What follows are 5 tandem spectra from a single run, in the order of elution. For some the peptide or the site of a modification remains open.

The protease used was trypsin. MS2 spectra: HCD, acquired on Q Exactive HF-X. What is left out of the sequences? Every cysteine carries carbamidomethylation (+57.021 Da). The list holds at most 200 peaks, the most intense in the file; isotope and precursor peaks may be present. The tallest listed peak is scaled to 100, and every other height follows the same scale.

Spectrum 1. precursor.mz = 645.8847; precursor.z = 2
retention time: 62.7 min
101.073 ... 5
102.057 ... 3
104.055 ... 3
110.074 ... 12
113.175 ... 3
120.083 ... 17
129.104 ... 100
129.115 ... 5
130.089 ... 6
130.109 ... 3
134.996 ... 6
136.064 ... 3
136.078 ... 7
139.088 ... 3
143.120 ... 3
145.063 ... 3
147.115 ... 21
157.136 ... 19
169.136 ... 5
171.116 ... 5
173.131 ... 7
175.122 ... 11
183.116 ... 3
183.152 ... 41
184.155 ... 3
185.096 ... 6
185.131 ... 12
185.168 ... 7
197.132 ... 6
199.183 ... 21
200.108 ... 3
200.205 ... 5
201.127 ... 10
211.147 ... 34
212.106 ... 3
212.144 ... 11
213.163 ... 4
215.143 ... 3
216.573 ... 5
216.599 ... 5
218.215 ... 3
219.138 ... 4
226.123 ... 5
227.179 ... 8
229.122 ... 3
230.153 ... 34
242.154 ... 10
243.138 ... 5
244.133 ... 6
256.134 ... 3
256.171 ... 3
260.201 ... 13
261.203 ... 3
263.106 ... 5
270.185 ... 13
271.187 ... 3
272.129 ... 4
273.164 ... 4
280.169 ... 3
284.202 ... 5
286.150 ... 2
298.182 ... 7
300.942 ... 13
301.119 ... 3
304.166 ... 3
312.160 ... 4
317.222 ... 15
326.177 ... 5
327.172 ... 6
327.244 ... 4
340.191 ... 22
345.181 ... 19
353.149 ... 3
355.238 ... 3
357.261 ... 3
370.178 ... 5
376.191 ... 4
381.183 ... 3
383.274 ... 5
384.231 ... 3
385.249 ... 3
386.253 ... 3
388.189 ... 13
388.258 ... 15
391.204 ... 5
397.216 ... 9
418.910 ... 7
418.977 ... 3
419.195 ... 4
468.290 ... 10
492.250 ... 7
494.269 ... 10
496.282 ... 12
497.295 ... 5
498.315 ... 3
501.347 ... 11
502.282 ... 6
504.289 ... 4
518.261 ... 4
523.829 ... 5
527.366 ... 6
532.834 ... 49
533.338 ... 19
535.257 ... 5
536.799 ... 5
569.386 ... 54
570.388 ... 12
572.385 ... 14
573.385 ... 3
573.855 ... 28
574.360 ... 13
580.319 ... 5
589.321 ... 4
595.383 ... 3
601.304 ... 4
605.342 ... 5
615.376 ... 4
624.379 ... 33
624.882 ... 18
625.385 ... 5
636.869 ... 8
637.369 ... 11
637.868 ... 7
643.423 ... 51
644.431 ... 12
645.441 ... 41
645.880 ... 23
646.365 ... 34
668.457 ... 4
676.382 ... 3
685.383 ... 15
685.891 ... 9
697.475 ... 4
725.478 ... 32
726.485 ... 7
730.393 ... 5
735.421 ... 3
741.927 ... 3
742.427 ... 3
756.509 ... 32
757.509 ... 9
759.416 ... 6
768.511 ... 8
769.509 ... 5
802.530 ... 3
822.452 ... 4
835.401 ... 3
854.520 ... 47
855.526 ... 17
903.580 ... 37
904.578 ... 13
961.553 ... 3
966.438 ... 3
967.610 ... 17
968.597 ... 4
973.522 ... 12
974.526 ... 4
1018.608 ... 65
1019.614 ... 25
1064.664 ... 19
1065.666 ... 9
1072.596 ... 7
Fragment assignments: 147.12 y1, 260.20 y2, 317.22 y3, 388.26 y4, 501.35 y5, 572.39 y6, 643.42 y7, 756.51 y8, 903.58 y9, 1018.61 y10, 573.86 y11++, 145.06 b1, 388.19 b3, 535.26 b4, 129.10 y1-H2O, 130.09 y1-NH3, 256.13 b2-NH3, 370.18 b3-H2O, 637.37 prec-NH3++, 645.88 prec++, 242.15 internal LAG, 256.17 internal IAA, 355.24 internal LAGL, 376.19 internal DFI, 391.20 internal KDF, 504.29 internal KDFI, 120.08 Imm-F, 130.11 y1-H2O isotope, 261.20 y2 isotope, 573.39 y6 isotope, 574.36 y11++ isotope, 637.87 prec-NH3++ isotope, 644.43 y7 isotope, 757.51 y8 isotope, 904.58 y9 isotope, 1019.61 y10 isotope
Sequences that fit: {"(carb)-TKDFIAALAGLK": "strong"}
PTMs: carbamylation on the N-terminus; Molecular formula: C59H99N15O17; Calculated monoisotopic mass: 1289.7343 Da; Precursor mass error: +15.9 ppm; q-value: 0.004

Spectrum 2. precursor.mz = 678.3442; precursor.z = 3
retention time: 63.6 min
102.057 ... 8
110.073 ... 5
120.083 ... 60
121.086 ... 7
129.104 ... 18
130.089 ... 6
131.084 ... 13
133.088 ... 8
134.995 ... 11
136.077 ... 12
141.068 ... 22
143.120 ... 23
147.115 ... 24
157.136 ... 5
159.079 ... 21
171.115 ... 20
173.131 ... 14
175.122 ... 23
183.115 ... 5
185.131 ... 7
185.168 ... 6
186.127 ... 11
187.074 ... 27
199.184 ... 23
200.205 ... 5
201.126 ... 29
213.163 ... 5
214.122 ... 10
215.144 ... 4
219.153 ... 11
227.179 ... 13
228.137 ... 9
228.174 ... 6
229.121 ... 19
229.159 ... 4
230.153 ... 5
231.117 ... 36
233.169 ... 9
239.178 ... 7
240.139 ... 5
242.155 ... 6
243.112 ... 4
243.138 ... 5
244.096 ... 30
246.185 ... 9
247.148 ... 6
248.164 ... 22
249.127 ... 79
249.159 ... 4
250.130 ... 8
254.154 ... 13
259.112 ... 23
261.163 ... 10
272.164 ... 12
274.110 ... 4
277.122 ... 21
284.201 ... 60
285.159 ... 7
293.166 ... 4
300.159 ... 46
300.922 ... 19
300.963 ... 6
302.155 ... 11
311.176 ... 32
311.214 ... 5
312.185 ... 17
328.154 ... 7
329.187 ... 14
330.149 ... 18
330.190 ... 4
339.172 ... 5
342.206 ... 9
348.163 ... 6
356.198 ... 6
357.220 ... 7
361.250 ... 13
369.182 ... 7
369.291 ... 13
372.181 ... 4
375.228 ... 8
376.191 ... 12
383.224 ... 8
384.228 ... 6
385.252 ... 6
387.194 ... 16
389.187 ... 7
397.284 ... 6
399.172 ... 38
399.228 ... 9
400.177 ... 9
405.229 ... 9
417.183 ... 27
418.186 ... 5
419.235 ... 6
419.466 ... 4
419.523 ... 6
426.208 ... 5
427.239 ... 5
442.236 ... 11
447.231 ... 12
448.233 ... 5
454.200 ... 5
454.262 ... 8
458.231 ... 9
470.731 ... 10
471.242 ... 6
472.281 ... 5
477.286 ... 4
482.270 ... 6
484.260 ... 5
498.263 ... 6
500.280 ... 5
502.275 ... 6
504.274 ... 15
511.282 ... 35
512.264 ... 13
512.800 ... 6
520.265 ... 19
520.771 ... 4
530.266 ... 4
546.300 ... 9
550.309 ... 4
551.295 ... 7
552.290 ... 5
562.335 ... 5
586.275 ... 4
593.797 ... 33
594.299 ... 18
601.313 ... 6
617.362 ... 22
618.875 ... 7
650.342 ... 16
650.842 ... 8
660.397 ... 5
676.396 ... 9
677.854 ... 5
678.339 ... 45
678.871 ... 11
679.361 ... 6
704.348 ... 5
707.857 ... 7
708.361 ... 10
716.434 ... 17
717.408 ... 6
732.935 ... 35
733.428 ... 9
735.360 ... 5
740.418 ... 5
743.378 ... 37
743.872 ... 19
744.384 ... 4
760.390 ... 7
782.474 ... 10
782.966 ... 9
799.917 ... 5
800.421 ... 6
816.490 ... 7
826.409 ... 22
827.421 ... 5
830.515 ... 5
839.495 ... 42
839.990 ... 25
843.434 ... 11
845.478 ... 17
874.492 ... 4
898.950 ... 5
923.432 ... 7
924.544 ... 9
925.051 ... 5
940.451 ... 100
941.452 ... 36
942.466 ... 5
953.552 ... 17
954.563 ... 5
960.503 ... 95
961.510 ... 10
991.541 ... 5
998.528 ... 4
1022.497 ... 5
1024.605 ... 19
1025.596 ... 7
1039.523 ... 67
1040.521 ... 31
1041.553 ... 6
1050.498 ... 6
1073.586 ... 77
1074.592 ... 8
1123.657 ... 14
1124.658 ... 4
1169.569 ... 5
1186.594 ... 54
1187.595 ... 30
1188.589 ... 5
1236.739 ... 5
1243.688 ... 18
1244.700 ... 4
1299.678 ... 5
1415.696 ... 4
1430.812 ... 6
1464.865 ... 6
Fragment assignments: 175.12 y1, 312.19 y2, 383.22 y3, 454.26 y4, 511.28 y5, 826.41 y8, 940.45 y9, 470.73 y9++, 1039.52 y10, 520.27 y10++, 1186.59 y11, 593.80 y11++, 1299.68 y12, 650.34 y12++, 707.86 y13++, 743.38 y14++, 799.92 y15++, 843.43 y16++, 277.12 b2, 348.16 b3, 923.43 y9-NH3, 1022.50 y10-NH3, 1169.57 y11-NH3, 259.11 b2-H2O, 330.15 b3-H2O, 417.18 b4-H2O, 530.27 b5-H2O, 601.31 b6-H2O, 102.06 a1, 249.13 a2, 254.15 internal ASL-H2O, 272.16 internal ASL, 300.16 internal LAD, 376.19 internal DIF, 387.19 internal SLAD, 419.24 internal FASL, 447.23 internal ADIF, 110.07 Imm-H, 120.08 Imm-F, 121.09 Imm-F isotope, 250.13 a2 isotope, 418.19 b4-H2O isotope, 448.23 internal ADIF isotope, 520.77 y10++ isotope, 594.30 y11++ isotope, 650.84 y12++ isotope, 708.36 y13++ isotope, 800.42 y15++ isotope, 941.45 y9 isotope, 1040.52 y10 isotope, 1187.60 y11 isotope, 1188.59 y11 2nd isotope
Sequences that fit: {"EFASLADIFVND(-h2o)AFGAAHR": "strong"}
PTMs: dehydration on D12; Molecular formula: C93H133N25O27; Calculated monoisotopic mass: 2031.9803 Da; Precursor mass error: +15.0 ppm; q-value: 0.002

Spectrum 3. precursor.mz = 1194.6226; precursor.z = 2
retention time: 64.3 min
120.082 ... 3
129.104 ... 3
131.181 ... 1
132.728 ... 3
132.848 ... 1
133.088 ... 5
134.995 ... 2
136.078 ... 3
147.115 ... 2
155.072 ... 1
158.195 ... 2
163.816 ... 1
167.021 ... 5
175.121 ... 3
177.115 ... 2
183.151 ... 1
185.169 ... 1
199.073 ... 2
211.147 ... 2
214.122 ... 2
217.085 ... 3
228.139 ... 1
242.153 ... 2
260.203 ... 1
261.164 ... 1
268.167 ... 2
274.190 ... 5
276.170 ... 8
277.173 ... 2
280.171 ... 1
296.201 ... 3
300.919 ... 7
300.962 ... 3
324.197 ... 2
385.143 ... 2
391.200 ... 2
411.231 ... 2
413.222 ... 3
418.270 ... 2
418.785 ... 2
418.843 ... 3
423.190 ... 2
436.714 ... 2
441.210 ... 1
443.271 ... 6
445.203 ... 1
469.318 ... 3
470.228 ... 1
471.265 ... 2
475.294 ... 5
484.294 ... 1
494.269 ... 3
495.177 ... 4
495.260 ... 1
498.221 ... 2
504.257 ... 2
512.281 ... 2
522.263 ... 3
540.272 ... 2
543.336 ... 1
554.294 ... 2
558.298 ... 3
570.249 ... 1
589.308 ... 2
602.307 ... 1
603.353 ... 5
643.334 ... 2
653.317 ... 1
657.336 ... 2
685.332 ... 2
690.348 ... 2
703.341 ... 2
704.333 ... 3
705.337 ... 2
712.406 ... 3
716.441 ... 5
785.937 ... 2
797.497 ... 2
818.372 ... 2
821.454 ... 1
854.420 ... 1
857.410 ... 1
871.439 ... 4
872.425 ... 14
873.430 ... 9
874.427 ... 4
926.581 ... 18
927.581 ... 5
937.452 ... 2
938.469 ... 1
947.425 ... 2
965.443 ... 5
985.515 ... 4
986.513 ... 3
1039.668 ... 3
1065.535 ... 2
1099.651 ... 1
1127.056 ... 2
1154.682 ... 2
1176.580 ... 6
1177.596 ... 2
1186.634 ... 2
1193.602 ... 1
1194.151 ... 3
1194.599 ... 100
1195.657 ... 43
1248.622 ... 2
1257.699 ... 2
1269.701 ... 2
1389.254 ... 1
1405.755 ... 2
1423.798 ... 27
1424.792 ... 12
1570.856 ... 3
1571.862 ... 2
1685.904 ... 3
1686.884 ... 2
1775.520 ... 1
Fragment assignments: 147.12 y1, 260.20 y2, 418.27 y4, 475.29 y5, 603.35 y6, 716.44 y7, 926.58 y9, 1039.67 y10, 1154.68 y11, 1423.80 y14, 712.41 y14++, 1570.86 y15, 785.94 y15++, 1685.90 y16, 324.20 b3, 411.23 b4, 540.27 b5, 703.34 b6, 818.37 b7, 965.44 b8, 129.10 y1-H2O, 522.26 b5-H2O, 685.33 b6-H2O, 947.43 b8-H2O, 296.20 a3, 512.28 a5, 385.14 internal PGDD, 495.18 internal SEYD, 120.08 Imm-F, 136.08 Imm-Y, 927.58 y9 isotope, 1424.79 y14 isotope, 1571.86 y15 isotope
Sequences that fit: {"D(-h2o)LLSEYDFPGDDIPIIQGSALK": "moderate", "DLLS(-h2o)EYDFPGDDIPIIQGSALK": "very weak", "DLLSE(-h2o)YDFPGDDIPIIQGSALK": "very weak"}
The doubt is over which residue is modified.

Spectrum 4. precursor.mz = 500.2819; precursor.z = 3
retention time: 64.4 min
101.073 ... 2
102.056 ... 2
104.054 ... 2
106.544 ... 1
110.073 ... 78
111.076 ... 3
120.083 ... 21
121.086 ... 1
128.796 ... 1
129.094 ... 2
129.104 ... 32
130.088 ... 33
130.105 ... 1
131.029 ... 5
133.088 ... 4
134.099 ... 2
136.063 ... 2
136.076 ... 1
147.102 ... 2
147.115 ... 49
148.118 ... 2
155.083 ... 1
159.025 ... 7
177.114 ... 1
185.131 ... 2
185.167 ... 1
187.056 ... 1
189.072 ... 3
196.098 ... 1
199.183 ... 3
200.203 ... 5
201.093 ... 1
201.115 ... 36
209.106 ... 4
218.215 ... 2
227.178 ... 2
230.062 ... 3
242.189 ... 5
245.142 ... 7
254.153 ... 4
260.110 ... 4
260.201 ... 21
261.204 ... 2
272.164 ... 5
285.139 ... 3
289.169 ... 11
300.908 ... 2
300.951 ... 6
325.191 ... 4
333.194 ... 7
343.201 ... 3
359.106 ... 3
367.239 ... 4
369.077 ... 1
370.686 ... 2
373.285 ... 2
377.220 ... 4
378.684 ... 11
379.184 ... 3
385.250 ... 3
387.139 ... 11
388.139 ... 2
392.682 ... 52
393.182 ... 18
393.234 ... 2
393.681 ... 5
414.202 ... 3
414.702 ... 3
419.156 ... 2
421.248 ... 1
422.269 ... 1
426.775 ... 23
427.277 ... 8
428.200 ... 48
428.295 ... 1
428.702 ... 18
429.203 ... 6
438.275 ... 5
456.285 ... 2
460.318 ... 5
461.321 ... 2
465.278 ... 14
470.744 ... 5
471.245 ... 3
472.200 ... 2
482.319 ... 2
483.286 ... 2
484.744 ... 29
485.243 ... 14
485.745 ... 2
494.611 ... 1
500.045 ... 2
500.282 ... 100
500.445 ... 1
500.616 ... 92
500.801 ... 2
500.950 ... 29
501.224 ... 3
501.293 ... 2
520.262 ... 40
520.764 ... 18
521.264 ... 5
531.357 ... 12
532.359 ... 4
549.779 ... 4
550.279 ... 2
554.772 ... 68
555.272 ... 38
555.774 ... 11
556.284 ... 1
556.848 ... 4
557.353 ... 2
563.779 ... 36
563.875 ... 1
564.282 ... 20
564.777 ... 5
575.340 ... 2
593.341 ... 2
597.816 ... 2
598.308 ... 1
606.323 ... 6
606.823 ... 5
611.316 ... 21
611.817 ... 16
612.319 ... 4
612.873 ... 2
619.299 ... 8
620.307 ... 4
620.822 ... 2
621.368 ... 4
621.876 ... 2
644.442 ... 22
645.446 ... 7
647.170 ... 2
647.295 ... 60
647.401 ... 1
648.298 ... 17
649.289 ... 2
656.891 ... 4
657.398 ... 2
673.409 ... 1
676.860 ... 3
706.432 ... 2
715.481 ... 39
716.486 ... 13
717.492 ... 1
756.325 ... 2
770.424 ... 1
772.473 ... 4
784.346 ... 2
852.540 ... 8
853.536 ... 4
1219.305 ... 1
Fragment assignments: none made
Sequences that fit: unassigned

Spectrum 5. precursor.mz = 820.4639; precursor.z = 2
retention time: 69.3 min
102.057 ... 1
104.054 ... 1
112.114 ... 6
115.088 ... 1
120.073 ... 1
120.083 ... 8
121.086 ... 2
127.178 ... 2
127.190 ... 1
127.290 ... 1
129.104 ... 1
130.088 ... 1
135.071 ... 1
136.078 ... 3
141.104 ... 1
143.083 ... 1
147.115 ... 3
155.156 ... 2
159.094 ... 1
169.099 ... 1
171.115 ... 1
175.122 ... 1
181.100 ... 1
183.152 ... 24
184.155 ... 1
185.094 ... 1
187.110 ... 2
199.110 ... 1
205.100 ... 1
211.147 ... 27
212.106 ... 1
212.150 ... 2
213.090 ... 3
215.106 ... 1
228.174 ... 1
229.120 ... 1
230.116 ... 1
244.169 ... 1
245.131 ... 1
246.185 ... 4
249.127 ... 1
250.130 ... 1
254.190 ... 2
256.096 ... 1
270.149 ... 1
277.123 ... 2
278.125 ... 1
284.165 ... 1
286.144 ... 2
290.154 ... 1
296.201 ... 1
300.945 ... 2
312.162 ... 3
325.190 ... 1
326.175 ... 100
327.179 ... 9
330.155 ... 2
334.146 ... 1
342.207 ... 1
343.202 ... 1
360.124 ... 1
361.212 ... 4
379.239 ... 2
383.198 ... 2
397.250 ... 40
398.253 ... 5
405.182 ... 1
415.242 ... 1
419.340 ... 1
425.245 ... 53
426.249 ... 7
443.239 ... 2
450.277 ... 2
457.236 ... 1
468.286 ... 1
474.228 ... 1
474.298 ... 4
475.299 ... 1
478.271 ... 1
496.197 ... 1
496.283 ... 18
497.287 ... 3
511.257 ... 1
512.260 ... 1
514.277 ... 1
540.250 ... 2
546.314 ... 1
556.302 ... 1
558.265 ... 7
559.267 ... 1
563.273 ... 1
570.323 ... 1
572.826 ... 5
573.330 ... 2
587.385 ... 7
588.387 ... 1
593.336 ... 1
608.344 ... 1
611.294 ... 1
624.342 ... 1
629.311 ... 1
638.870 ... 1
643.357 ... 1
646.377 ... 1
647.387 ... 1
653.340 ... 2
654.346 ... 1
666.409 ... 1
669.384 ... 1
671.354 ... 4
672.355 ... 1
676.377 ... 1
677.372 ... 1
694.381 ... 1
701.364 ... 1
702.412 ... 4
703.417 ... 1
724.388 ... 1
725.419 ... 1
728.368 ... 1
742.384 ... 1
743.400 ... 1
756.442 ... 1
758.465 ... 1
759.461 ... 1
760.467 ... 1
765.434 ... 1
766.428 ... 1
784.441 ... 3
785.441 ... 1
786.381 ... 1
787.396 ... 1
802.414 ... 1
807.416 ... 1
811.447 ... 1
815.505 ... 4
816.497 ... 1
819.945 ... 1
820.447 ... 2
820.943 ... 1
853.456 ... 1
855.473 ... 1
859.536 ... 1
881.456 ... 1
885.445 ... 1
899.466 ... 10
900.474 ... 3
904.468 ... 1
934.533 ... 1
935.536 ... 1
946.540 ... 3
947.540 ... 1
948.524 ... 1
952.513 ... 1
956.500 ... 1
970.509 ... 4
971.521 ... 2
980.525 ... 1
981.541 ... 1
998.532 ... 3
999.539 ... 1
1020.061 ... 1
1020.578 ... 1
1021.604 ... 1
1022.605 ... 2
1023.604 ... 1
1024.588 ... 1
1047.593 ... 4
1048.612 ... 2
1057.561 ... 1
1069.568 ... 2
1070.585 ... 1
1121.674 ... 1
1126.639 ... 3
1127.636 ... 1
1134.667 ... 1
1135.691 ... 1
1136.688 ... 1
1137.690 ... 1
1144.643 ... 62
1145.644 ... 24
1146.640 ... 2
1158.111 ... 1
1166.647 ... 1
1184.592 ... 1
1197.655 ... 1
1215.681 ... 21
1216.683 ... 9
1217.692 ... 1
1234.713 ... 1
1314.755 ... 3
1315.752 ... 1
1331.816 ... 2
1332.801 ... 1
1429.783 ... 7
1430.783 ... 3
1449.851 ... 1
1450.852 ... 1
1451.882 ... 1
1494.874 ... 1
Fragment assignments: 147.12 y1, 246.19 y2, 361.21 y3, 474.30 y4, 587.39 y5, 702.41 y6, 815.51 y7, 946.54 y8, 1047.59 y9, 1144.64 y10, 572.83 y10++, 1215.68 y11, 608.34 y11++, 1314.76 y12, 1429.78 y13, 211.15 b2, 326.18 b3, 425.25 b4, 496.28 b5, 593.34 b6, 694.38 b7, 129.10 y1-H2O, 130.09 y1-NH3, 228.17 y2-H2O, 343.20 y3-H2O, 1126.64 y10-H2O, 478.27 b5-H2O, 676.38 b7-H2O, 807.42 b8-H2O, 112.11 a1, 183.15 a2, 397.25 a4, 468.29 a5, 141.10 internal AP-CO, 169.10 internal AP, 171.12 internal VA, 181.10 internal PT-H2O, 187.11 internal DV-CO, 199.11 internal PT, 215.11 internal DV, 229.12 internal LD, 270.15 internal APT, 286.14 internal ADV, 330.16 internal PTM, 342.21 internal LDL, 383.20 internal DVAP, 443.24 internal PTML, 457.24 internal DLLD, 558.27 internal PTMLD, 671.35 internal PTMLDL, 104.05 Imm-M, 184.16 a2 isotope, 212.15 b2 isotope, 327.18 b3 isotope, 398.25 a4 isotope, 426.25 b4 isotope, 475.30 y4 isotope, 497.29 b5 isotope, 559.27 internal PTMLD isotope, 573.33 y10++ isotope, 588.39 y5 isotope, 672.36 internal PTMLDL isotope, 703.42 y6 isotope, 947.54 y8 isotope, 1127.64 y10-H2O isotope, 1145.64 y10 isotope, 1146.64 y10 2nd isotope, 1216.68 y11 isotope, 1217.69 y11 2nd isotope, 1315.75 y12 isotope, 1430.78 y13 isotope
Sequences that fit: {"(+26)-LADVAPTMLDLLDVK": "strong"}
PTMs: an acetaldehyde adduct on the N-terminus; Calculated monoisotopic mass: 1638.8902 Da; Precursor mass error: +14.0 ppm; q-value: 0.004